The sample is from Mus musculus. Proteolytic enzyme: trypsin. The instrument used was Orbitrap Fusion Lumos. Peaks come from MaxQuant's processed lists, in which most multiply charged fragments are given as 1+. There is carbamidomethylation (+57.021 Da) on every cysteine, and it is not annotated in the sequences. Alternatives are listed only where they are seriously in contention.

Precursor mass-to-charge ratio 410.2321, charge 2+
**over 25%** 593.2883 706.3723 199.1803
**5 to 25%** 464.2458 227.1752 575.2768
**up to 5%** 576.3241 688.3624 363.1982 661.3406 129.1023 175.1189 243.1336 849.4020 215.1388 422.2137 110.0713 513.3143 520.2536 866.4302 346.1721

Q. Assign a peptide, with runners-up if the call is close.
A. ILETSTR
Confidence: confident

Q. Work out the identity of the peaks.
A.
| m/z | ion |
|---|---|
| 175.1189 | y1 |
| 199.1803 | a2 |
| 215.1388 | internal LE-CO |
| 227.1752 | b2 |
| 243.1336 | internal LE |
| 346.1721 | y3-NH3 |
| 363.1982 | y3 |
| 464.2458 | y4 |
| 575.2768 | y5-H2O |
| 593.2883 | y5 |
| 688.3624 | y6-H2O |
| 706.3723 | y6 |

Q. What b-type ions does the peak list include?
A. b2.

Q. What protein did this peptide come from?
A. Programmed cell death protein 1 (Pdcd1, Q02242), residues 148 to 154.